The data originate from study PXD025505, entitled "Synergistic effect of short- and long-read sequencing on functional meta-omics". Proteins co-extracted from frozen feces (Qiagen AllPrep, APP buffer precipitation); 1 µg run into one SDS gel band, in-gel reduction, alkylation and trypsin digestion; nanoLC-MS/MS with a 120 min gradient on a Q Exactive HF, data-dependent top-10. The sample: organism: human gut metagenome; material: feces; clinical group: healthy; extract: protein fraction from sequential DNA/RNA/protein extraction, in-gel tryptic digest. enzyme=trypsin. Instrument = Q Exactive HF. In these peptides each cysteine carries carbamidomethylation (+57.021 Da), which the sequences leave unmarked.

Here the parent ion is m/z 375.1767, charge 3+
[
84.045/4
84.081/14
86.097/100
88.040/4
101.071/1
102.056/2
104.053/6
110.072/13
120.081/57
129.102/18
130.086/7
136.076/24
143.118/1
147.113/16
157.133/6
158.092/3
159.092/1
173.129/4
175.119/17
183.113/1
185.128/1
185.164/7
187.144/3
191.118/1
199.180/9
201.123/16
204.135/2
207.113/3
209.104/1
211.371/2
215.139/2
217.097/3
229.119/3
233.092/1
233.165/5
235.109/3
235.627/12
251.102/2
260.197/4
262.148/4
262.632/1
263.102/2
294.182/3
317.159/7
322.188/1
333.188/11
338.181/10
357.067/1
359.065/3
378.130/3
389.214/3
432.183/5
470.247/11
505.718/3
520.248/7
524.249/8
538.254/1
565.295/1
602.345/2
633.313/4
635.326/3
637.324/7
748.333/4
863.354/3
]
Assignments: y(1)+ = 175.119, y(2)+ = 262.148, y(3)+ = 333.188, y(4)+ = 470.247, y(4)++ = 235.627, y(5)+ = 633.313, y(5)++ = 317.159, y(6)+ = 748.333, y(7)+ = 863.354, y(7)++ = 432.183, y(8)++ = 505.718, y(1)-NH3+ = 158.092, a(2)+ = 233.165, internal-HA = 209.104, internal-FD-CO = 235.109, internal-FD = 263.102, internal-FDD = 378.130, Imm-L/I = 86.097, Imm-D = 88.040, Imm-H = 110.072, Imm-F = 120.081, Imm-Y = 136.076
Interpretation: LFDDYHASR 99%
PTMs: none; Molecular formula: C50H70N14O16; Monoisotopic mass: 1122.5094 Da; Mass error: -1.0 ppm; Intensity explained: 61%; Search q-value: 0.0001